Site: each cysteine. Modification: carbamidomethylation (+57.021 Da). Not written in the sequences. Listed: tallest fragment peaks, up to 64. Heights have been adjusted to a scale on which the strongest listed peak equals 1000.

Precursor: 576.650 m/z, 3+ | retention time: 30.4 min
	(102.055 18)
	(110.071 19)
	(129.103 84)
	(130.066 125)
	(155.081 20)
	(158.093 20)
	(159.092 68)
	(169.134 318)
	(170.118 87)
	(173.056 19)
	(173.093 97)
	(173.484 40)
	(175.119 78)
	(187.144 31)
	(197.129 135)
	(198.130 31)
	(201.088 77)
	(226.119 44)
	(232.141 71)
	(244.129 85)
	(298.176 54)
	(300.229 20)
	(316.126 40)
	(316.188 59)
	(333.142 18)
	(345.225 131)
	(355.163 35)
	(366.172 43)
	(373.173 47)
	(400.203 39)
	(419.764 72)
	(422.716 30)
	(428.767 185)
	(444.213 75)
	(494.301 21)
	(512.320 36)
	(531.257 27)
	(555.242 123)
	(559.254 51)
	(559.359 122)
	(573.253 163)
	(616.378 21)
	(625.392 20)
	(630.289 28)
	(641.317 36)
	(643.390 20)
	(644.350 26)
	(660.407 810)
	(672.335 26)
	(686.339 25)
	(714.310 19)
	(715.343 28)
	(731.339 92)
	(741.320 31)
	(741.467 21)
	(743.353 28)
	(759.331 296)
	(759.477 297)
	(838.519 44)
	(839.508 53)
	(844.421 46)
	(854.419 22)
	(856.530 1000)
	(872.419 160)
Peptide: AEDKEWIPVTK[hydroxyisobutyryl]LGR
ID confidence: 0.90
Runners-up: none close
Chemical formula: C78H126N20O24
Monoisotopic mass: 1726.9254 Da
Share of listed intensity explained: 83%
Bond coverage: 11 of 13
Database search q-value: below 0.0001
Taxon: Mus musculus
Measured neutral mass: 1726.928 Da
Stretches of unproven order: A1-E2, D3-K4
Assigned peaks: 102.055 = immonium E; 158.093 = y1-NH3; 159.092 = immonium W; 169.134 = internal PV-CO; 173.093 = a2; 175.119 = y1; 197.129 = internal PV; 198.130 = internal PV isotope; 201.088 = b2; 232.141 = y2; 244.129 = internal DK; 298.176 = internal PVT; 316.188 = internal TK[hydroxyisobutyryl]; 345.225 = y3; 355.163 = internal EDK-H2O; 373.173 = internal EDK; 419.764 = y7-H2O 2+; 428.767 = y7 2+; 444.213 = b4; 555.242 = b5-H2O; 559.254 = internal DKEW; 559.359 = y4; 573.253 = b5; 625.392 = internal PVTK[hydroxyisobutyryl]L; 660.407 = y5; 731.339 = a6; 741.320 = b6-H2O; 741.467 = y6-H2O; 759.331 = b6; 759.477 = y6; 838.519 = y7-H2O; 839.508 = y7-NH3; 844.421 = a7; 856.530 = y7; 872.419 = b7

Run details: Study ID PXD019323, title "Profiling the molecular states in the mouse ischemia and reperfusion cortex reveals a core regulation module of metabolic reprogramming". The sample originates from Mus musculus. Digestion of the proteins employed trypsin. Mass spectrometer: Q Exactive Plus. Fragmentation method: HCD.